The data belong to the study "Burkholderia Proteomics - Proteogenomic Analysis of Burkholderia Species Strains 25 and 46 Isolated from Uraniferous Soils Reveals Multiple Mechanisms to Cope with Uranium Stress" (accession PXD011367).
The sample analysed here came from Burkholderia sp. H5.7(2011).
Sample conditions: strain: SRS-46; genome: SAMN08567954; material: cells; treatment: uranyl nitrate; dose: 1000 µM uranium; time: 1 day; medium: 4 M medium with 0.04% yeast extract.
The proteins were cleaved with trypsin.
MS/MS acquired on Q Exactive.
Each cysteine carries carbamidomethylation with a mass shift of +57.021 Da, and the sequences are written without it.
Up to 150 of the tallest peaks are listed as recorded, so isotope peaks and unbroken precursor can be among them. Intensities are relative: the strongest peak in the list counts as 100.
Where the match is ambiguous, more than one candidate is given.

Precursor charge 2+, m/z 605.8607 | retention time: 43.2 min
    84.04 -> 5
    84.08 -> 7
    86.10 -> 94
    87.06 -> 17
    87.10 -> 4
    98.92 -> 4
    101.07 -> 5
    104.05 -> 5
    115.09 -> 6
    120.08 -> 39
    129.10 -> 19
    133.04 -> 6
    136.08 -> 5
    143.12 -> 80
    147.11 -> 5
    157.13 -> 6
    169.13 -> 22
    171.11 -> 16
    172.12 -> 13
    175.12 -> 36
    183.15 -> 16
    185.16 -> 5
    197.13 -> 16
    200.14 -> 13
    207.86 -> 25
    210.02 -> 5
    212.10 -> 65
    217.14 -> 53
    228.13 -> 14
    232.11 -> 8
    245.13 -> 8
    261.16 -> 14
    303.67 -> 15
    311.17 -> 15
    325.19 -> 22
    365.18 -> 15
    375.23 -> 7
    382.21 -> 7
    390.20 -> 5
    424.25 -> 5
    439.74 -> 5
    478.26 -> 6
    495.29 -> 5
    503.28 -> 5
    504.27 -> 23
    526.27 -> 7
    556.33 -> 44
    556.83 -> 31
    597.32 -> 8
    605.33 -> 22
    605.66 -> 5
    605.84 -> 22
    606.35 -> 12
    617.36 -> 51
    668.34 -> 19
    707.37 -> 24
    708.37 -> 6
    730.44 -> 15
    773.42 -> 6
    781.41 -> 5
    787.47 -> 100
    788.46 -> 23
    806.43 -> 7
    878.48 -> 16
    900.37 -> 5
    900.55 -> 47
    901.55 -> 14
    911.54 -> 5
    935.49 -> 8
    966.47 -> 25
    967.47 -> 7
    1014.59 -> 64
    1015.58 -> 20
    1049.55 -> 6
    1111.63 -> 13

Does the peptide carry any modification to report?
Negative.

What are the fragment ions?
| m/z | ion |
|---|---|
| 84.04 | E-H2O immonium |
| 86.10 | L/I immonium |
| 87.06 | N immonium |
| 87.10 | L/I immonium 13C |
| 143.12 | int(LG-CO) |
| 169.13 | a2 |
| 171.11 | int(LG) |
| 175.12 | y1 |
| 197.13 | b2 |
| 200.14 | int(NL-CO) |
| 212.10 | int(PN) |
| 228.13 | int(NL) |
| 311.17 | b3 |
| 325.19 | int(PNL) |
| 375.23 | y3 |
| 382.21 | int(PNLG) |
| 424.25 | b4 |
| 495.29 | int(PNLGL) |
| 504.27 | y4 |
| 556.33 | y10^2 |
| 556.83 | y10^2 13C |
| 617.36 | y5 |
| 730.44 | y6 |
| 787.47 | y7 |
| 900.55 | y8 |
| 901.55 | y8 13C |
| 1014.59 | y9 |

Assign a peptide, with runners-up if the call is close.
VPNLGLIETVR, probability 99%